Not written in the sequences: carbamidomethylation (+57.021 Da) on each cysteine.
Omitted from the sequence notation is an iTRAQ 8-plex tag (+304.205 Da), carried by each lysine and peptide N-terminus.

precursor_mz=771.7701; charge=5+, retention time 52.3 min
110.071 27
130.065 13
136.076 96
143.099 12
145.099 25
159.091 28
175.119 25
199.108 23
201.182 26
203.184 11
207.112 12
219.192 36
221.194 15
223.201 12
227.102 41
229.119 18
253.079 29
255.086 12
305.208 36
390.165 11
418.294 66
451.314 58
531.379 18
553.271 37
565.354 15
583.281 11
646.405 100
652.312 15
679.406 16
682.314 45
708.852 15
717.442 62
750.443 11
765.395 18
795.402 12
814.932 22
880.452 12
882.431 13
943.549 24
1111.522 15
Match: ILDAPEYASFVGIHEHDHFLDDM(diox)SLEAYQR, probability 35%; other, probability 65%
Precursor neutral mass: 3853.814 Da
Fragment annotation: imm H 110.071, imm Y 136.076, y1 175.119, int(PEY) 390.165, b1 418.294, b2 531.379, b3 646.405, b4 717.442, b6 943.549

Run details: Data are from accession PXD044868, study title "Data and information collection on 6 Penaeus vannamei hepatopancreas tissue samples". The sample under study is from Penaeus vannamei. Sample details: material: hepatopancreas; treatment: white spot syndrome virus infection; time: 12 h post infection. Enzyme used for proteolysis: trypsin. Spectra were acquired on Q Exactive HF.